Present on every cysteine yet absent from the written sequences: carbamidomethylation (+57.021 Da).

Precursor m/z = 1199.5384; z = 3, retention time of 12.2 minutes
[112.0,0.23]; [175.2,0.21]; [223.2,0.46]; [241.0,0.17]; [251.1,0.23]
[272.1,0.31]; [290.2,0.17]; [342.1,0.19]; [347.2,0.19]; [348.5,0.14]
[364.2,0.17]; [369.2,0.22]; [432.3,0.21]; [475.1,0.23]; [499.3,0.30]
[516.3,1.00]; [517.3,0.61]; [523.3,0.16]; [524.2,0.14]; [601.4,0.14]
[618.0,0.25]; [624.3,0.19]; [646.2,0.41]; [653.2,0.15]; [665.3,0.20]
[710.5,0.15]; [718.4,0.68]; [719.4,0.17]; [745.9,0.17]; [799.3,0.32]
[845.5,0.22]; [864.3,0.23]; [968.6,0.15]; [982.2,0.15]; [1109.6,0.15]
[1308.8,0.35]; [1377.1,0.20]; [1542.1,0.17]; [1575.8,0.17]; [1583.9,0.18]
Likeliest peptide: SALCGEQVHILGCEVSEEEFREGFDSDINNR, probability 0.90
PTMs: only the fixed ones
Calculated monoisotopic mass: 3595.5944 Da
Error: -0.3 ppm
Bond coverage: 7 of 30
Observed mass: 3595.593 Da
Residues whose order the peaks leave open: S1-L3, G5-V8, H9-E17, E18-D25, S26-D27, I28-N30
Peak identities: y1 at 175.2, y4 at 516.3, y6 at 718.4, y14++ at 864.3, y28+++ at 1109.6, b3 at 272.1, b4 at 432.3, b8 at 845.5, y4-NH3 at 499.3, y6 isotope at 719.4

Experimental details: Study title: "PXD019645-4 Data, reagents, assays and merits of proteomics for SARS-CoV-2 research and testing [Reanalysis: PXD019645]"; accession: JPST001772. Protease for the digest: trypsin. Acquired on Orbitrap Fusion Lumos. Expect fragment mass errors of up to 0.5 m/z.